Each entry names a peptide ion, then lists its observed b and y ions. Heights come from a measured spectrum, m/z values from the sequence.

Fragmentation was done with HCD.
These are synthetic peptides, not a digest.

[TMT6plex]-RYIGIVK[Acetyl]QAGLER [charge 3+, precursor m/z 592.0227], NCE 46
	m/z = 175.119 rel = 1000 assignment = y1
	m/z = 193.639 rel = 290 assignment = b1++
	m/z = 275.171 rel = 100 assignment = b2++
	m/z = 304.162 rel = 110 assignment = y2
	m/z = 331.713 rel = 70 assignment = b3++
	m/z = 360.224 rel = 590 assignment = b4++
	m/z = 386.271 rel = 230 assignment = b1
	m/z = 416.766 rel = 260 assignment = b5++
	m/z = 466.300 rel = 170 assignment = b6++
	m/z = 474.267 rel = 340 assignment = y4
	m/z = 545.304 rel = 510 assignment = y5
	m/z = 549.335 rel = 70 assignment = b2
	m/z = 551.353 rel = 260 assignment = b7++
	m/z = 615.382 rel = 170 assignment = b8++
	m/z = 650.901 rel = 40 assignment = b9++
	m/z = 662.419 rel = 50 assignment = b3
	m/z = 673.363 rel = 330 assignment = y6
	m/z = 679.411 rel = 40 assignment = b10++
	m/z = 719.440 rel = 400 assignment = b4
	m/z = 800.475 rel = 10 assignment = b12++
	m/z = 832.524 rel = 210 assignment = b5
	m/z = 843.468 rel = 240 assignment = y7
	m/z = 931.593 rel = 140 assignment = b6
	m/z = 942.537 rel = 110 assignment = y8
	m/z = 1055.621 rel = 20 assignment = y9
	m/z = 1101.698 rel = 30 assignment = b7
	m/z = 1112.642 rel = 50 assignment = y10
	m/z = 1225.726 rel = 20 assignment = y11

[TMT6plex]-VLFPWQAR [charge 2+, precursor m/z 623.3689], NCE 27
	m/z = 175.119 rel = 480 assignment = y1
	m/z = 246.156 rel = 60 assignment = y2
	m/z = 329.239 rel = 1000 assignment = b1
	m/z = 442.323 rel = 580 assignment = b2
	m/z = 589.391 rel = 1000 assignment = b3
	m/z = 657.347 rel = 550 assignment = y5
	m/z = 804.415 rel = 360 assignment = y6
	m/z = 872.523 rel = 230 assignment = b5
	m/z = 917.499 rel = 640 assignment = y7
	m/z = 1000.582 rel = 150 assignment = b6
	m/z = 1071.619 rel = 170 assignment = b7

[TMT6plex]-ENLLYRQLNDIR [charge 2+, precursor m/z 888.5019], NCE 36
	m/z = 175.119 rel = 210 assignment = y1
	m/z = 288.203 rel = 1000 assignment = y2
	m/z = 359.213 rel = 40 assignment = b1
	m/z = 403.230 rel = 10 assignment = y3
	m/z = 473.256 rel = 40 assignment = b2
	m/z = 586.340 rel = 60 assignment = b3
	m/z = 687.391 rel = 20 assignment = b9++
	m/z = 699.424 rel = 80 assignment = b4
	m/z = 709.399 rel = 70 assignment = y11++
	m/z = 744.904 rel = 140 assignment = b10++
	m/z = 758.416 rel = 30 assignment = y6
	m/z = 801.446 rel = 30 assignment = b11++
	m/z = 862.487 rel = 40 assignment = b5
	m/z = 1018.588 rel = 30 assignment = b6
	m/z = 1373.774 rel = 20 assignment = b9
	m/z = 1417.791 rel = 40 assignment = y11
	m/z = 1488.801 rel = 420 assignment = b10
	m/z = 1601.885 rel = 40 assignment = b11

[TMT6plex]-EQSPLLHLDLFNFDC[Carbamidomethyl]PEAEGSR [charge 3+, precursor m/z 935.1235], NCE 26
	m/z = 175.119 rel = 30 assignment = y1
	m/z = 319.172 rel = 110 assignment = y3
	m/z = 448.215 rel = 40 assignment = y4
	m/z = 517.795 rel = 580 assignment = b7++
	m/z = 519.252 rel = 70 assignment = y5
	m/z = 574.337 rel = 390 assignment = b8++
	m/z = 631.851 rel = 950 assignment = b9++
	m/z = 688.393 rel = 1000 assignment = b10++
	m/z = 745.348 rel = 320 assignment = y7
	m/z = 761.927 rel = 700 assignment = b11++
	m/z = 784.440 rel = 160 assignment = b5
	m/z = 818.948 rel = 690 assignment = b12++
	m/z = 885.394 rel = 70 assignment = y15++
	m/z = 892.483 rel = 510 assignment = b13++
	m/z = 897.524 rel = 500 assignment = b6
	m/z = 905.378 rel = 480 assignment = y8
	m/z = 949.996 rel = 640 assignment = b14++
	m/z = 953.923 rel = 260 assignment = y16++
	m/z = 1010.465 rel = 80 assignment = y17++
	m/z = 1020.405 rel = 370 assignment = y9
	m/z = 1030.011 rel = 350 assignment = b15++
	m/z = 1034.583 rel = 70 assignment = b7
	m/z = 1143.059 rel = 120 assignment = b17++
	m/z = 1167.474 rel = 300 assignment = y10
	m/z = 1178.578 rel = 70 assignment = b18++
	m/z = 1243.099 rel = 170 assignment = b19++
	m/z = 1281.516 rel = 630 assignment = y11
	m/z = 1315.126 rel = 70 assignment = b21++
	m/z = 1428.585 rel = 470 assignment = y12
	m/z = 1541.669 rel = 180 assignment = y13
	m/z = 1656.696 rel = 280 assignment = y14
	m/z = 1769.780 rel = 120 assignment = y15

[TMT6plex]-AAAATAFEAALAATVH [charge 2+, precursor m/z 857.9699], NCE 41
	m/z = 156.077 rel = 1000 assignment = y1
	m/z = 255.145 rel = 160 assignment = y2
	m/z = 301.207 rel = 140 assignment = b1
	m/z = 356.193 rel = 50 assignment = y3
	m/z = 372.244 rel = 160 assignment = b2
	m/z = 427.230 rel = 40 assignment = y4
	m/z = 443.282 rel = 210 assignment = b3
	m/z = 498.267 rel = 20 assignment = y5
	m/z = 514.319 rel = 230 assignment = b4
	m/z = 615.366 rel = 260 assignment = b5
	m/z = 686.403 rel = 640 assignment = b6
	m/z = 833.472 rel = 170 assignment = b7
	m/z = 962.514 rel = 170 assignment = b8
	m/z = 1033.552 rel = 140 assignment = b9
	m/z = 1104.589 rel = 130 assignment = b10
	m/z = 1217.673 rel = 30 assignment = b11
	m/z = 1288.710 rel = 10 assignment = b12

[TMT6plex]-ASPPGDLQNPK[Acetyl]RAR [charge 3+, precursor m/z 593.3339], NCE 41
	m/z = 175.119 rel = 300 assignment = y1
	m/z = 201.632 rel = 10 assignment = y3++
	m/z = 246.156 rel = 130 assignment = y2
	m/z = 301.207 rel = 370 assignment = b1
	m/z = 335.211 rel = 150 assignment = y5++
	m/z = 388.239 rel = 870 assignment = b2
	m/z = 392.233 rel = 60 assignment = y6++
	m/z = 402.257 rel = 20 assignment = y3
	m/z = 456.262 rel = 60 assignment = y7++
	m/z = 485.292 rel = 50 assignment = b3
	m/z = 512.804 rel = 1000 assignment = y8++
	m/z = 570.318 rel = 30 assignment = y9++
	m/z = 598.828 rel = 20 assignment = y10++
	m/z = 639.366 rel = 120 assignment = b5
	m/z = 647.355 rel = 100 assignment = y11++
	m/z = 669.415 rel = 90 assignment = y5
	m/z = 695.881 rel = 210 assignment = y12++
	m/z = 739.397 rel = 110 assignment = y13++
	m/z = 754.393 rel = 690 assignment = b6
	m/z = 766.923 rel = 20 assignment = b12++
	m/z = 783.458 rel = 40 assignment = y6
	m/z = 802.441 rel = 30 assignment = b13++
	m/z = 867.477 rel = 80 assignment = b7
	m/z = 911.517 rel = 20 assignment = y7
	m/z = 995.536 rel = 20 assignment = b8
	m/z = 1024.601 rel = 30 assignment = y8
	m/z = 1109.579 rel = 10 assignment = b9
	m/z = 1293.702 rel = 20 assignment = y11

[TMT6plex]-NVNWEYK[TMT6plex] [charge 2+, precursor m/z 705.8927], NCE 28
	m/z = 344.213 rel = 1000 assignment = b1
	m/z = 376.276 rel = 667 assignment = y1
	m/z = 443.282 rel = 667 assignment = b2
	m/z = 539.339 rel = 667 assignment = y2
	m/z = 557.324 rel = 667 assignment = b3
	m/z = 668.382 rel = 667 assignment = y3
	m/z = 854.461 rel = 667 assignment = y4
	m/z = 872.446 rel = 667 assignment = b5
	m/z = 968.504 rel = 667 assignment = y5
	m/z = 1035.510 rel = 333 assignment = b6

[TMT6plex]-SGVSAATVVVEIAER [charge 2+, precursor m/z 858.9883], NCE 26
	m/z = 175.119 rel = 889 assignment = y1
	m/z = 317.202 rel = 333 assignment = b1
	m/z = 374.224 rel = 222 assignment = b2
	m/z = 375.199 rel = 111 assignment = y3
	m/z = 473.292 rel = 1000 assignment = b3
	m/z = 488.283 rel = 778 assignment = y4
	m/z = 560.324 rel = 333 assignment = b4
	m/z = 617.325 rel = 111 assignment = y5
	m/z = 631.361 rel = 333 assignment = b5
	m/z = 702.398 rel = 333 assignment = b6
	m/z = 716.394 rel = 111 assignment = y6
	m/z = 803.446 rel = 222 assignment = b7
	m/z = 815.462 rel = 444 assignment = y7
	m/z = 902.514 rel = 333 assignment = b8
	m/z = 914.531 rel = 111 assignment = y8
	m/z = 1001.583 rel = 111 assignment = b9
	m/z = 1015.578 rel = 222 assignment = y9
	m/z = 1086.615 rel = 222 assignment = y10
	m/z = 1157.652 rel = 111 assignment = y11
	m/z = 1229.694 rel = 222 assignment = b11
	m/z = 1244.684 rel = 444 assignment = y12
	m/z = 1400.774 rel = 111 assignment = y14

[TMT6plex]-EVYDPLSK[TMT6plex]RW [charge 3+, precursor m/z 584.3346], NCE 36
	m/z = 359.213 rel = 70 assignment = b1
	m/z = 458.281 rel = 70 assignment = b2
	m/z = 508.316 rel = 1000 assignment = y6++
	m/z = 621.345 rel = 50 assignment = b3
	m/z = 695.903 rel = 10 assignment = b8++
	m/z = 696.896 rel = 20 assignment = y9++
	m/z = 736.371 rel = 630 assignment = b4
	m/z = 805.488 rel = 10 assignment = y4
	m/z = 1015.625 rel = 10 assignment = y6

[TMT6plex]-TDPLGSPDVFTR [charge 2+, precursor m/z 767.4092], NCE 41
	m/z = 175.119 rel = 320 assignment = y1
	m/z = 276.167 rel = 60 assignment = y2
	m/z = 331.218 rel = 200 assignment = b1
	m/z = 423.235 rel = 90 assignment = y3
	m/z = 446.245 rel = 1000 assignment = b2
	m/z = 522.303 rel = 670 assignment = y4
	m/z = 543.298 rel = 90 assignment = b3
	m/z = 637.330 rel = 20 assignment = y5
	m/z = 656.382 rel = 100 assignment = b4
	m/z = 713.403 rel = 120 assignment = b5
	m/z = 734.383 rel = 90 assignment = y6
	m/z = 800.435 rel = 140 assignment = b6
	m/z = 821.415 rel = 30 assignment = y7
	m/z = 878.437 rel = 90 assignment = y8
	m/z = 991.521 rel = 30 assignment = y9
	m/z = 1012.515 rel = 180 assignment = b8
	m/z = 1088.573 rel = 630 assignment = y10
	m/z = 1111.583 rel = 20 assignment = b9
	m/z = 1203.600 rel = 10 assignment = y11

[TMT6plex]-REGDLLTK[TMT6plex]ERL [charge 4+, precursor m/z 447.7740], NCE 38
	m/z = 132.102 rel = 30 assignment = y1
	m/z = 193.639 rel = 60 assignment = b1++
	m/z = 258.161 rel = 30 assignment = b2++
	m/z = 286.671 rel = 30 assignment = b3++
	m/z = 288.203 rel = 90 assignment = y2
	m/z = 344.185 rel = 1000 assignment = b4++
	m/z = 386.271 rel = 10 assignment = b1
	m/z = 387.755 rel = 30 assignment = y4++
	m/z = 400.727 rel = 160 assignment = b5++
	m/z = 417.246 rel = 30 assignment = y3
	m/z = 438.279 rel = 440 assignment = y5++
	m/z = 457.269 rel = 100 assignment = b6++
	m/z = 457.950 rel = 160 assignment = b8+++
	m/z = 494.821 rel = 420 assignment = y6++
	m/z = 500.964 rel = 220 assignment = b9+++
	m/z = 507.793 rel = 30 assignment = b7++
	m/z = 551.363 rel = 190 assignment = y7++
	m/z = 608.877 rel = 20 assignment = y8++
	m/z = 637.388 rel = 20 assignment = y9++
	m/z = 687.362 rel = 20 assignment = b4
	m/z = 701.909 rel = 10 assignment = y10++
	m/z = 800.446 rel = 10 assignment = b5

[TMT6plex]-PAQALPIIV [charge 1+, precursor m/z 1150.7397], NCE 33
	m/z = 398.260 rel = 100 assignment = b2
	m/z = 441.307 rel = 40 assignment = y4
	m/z = 526.319 rel = 360 assignment = b3
	m/z = 554.391 rel = 10 assignment = y5
	m/z = 597.356 rel = 890 assignment = b4
	m/z = 710.440 rel = 1000 assignment = b5
	m/z = 807.493 rel = 60 assignment = b6
	m/z = 920.577 rel = 160 assignment = b7
	m/z = 1033.661 rel = 90 assignment = b8